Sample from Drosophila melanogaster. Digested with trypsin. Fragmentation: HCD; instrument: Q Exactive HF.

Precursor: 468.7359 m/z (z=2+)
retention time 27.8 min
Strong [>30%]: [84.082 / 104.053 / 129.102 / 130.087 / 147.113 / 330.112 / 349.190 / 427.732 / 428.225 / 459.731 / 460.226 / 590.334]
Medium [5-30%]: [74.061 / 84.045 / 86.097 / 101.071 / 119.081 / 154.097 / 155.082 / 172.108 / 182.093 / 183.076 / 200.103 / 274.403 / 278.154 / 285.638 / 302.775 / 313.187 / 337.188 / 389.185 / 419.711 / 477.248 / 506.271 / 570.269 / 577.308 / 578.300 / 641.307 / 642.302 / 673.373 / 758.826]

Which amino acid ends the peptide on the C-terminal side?
K, lysine.

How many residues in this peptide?
The peptide is 8 residues long.

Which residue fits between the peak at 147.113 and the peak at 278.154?
Taking the difference yields 131.041, in agreement with methionine (M), residue mass 131.040.

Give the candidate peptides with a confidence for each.
QAM[Oxidation]LQAMK (99%)

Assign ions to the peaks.
imm Q-NH3: 84.045
imm K-NH3: 84.082
imm L/I: 86.097
a1: 101.071
imm M: 104.053
y1-H2O: 129.102
y1-NH3: 130.087
y1: 147.113
a2: 172.108
b2-H2O: 182.093
b2-NH3: 183.076
b2: 200.103
y2: 278.154
int LQA: 313.187
b3-NH3: 330.112
y3: 349.190
int M[Oxidation]LQ: 389.185
parent-H2O^2+: 459.731
b4: 460.226
y4: 477.248
b5-H2O: 570.269
y5: 590.334
b6-H2O: 641.307
b6-NH3: 642.302
y6-CH4SO: 673.373

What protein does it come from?
Troponin T, skeletal muscle (up, P19351), residues 130 to 137; number of other genes with the same peptide: 1.

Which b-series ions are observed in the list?
b2 and b4.

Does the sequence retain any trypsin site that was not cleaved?
There are none.

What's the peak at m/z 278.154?
The annotation at m/z 278.154 is y2, which stands for the last 2 residues (MK), charge 1+.